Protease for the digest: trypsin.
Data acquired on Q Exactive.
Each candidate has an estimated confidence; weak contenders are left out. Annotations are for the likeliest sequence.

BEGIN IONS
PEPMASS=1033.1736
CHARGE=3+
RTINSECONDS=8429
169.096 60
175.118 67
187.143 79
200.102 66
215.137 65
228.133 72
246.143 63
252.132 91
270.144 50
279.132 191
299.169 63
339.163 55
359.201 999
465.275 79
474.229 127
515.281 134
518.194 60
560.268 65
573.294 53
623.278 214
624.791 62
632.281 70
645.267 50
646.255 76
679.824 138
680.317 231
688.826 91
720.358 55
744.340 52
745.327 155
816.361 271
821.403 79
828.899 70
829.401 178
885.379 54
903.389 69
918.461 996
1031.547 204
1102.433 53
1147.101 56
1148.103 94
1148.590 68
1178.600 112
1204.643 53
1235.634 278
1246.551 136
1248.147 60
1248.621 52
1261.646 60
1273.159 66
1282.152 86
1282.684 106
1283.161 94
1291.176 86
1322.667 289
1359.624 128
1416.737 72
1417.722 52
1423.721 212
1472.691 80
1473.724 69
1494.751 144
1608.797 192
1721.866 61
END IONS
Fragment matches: 359.201: y3 | 918.461: y8 | 1322.667: y12 | 1235.634: y11 | 816.361: b8-17 | 680.317: b13-17^2 | 623.278: b12-18^2 | 1423.721: y13 | 1031.547: y9 | 1608.797: y15 | 829.401: b16-17^2 | 745.327: b7-17 | 1494.751: y14 | 679.824: b13-18^2 | 1246.551: b12-17 | 1359.624: b13-17 | 474.229: y4 | 1178.600: y10 | 688.826: b13^2 | 1282.152: y24^2 | 1472.691: b14-17 | 821.403: y7 | 646.255: b6-17 | 228.133: int QV | 632.281: b12^2 | 828.899: b16-18^2 | 903.389: b9-17 | 175.118: y1 | 1273.159: y24-18^2 | 560.268: int PTFVD | 299.169: int QVA | 1721.866: y16 | 518.194: b5-17 | 720.358: y6 | 573.294: y5 | 744.340: b7-18 | 645.267: b6-18
Call: QPDGHQVASTQNLLNATSGFIPTFVDPSR [0.90]
Monoisotopic mass: 3096.5265 Da
Mass error: -8.9 ppm
Explained intensity: 76%
Backbone bonds with an ion: 17 of 28
Precursor neutral mass: 3096.499 Da
Residues whose order the peaks leave open: Q1-H5, Q6-N12, P27-S28